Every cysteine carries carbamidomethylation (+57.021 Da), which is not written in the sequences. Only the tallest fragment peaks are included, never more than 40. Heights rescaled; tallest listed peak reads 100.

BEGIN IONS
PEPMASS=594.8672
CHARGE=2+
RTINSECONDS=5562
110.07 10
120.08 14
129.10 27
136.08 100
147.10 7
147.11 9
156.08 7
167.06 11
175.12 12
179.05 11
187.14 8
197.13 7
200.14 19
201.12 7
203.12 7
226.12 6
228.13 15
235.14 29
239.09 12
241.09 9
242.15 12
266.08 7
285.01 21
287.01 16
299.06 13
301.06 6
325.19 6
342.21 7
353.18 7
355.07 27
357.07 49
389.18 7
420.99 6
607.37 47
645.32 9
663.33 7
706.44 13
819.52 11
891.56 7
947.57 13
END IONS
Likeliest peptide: AGLGALVPVHVR
Confidence in the match: good, 90%
Mods: none | Chemical formula: C54H93N17O13 | Calculated monoisotopic mass: 1187.7139 Da | Share of listed intensity explained: 19% | Backbone bonds with an ion: 5 of 11 | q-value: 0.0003 | Protein match: Cilia- and flagella-associated protein 43 (CHLRE_08g374700v5, A0A2K3DHL8) | Protein positions: 1135-1146 | Order taken from the database: A1-L3, G4-A5, P8-V11
Fragment ions: 110.07 is imm. H | 175.12 is y1+ | 242.15 is b3+ | 607.37 is y5+ | 706.44 is y6+ | 819.52 is y7+ | 947.57 is y9+

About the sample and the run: The sample was sourced from Chlamydomonas reinhardtii. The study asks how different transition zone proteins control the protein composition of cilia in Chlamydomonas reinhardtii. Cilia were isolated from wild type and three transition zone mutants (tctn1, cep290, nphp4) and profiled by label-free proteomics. Recorded for this sample: strain: 21gr (CC-1690, mt+); genotype: wild type; material: cilia. Proteolysis: trypsin. The spectra come from Q Exactive HF, and fragmentation was by HCD.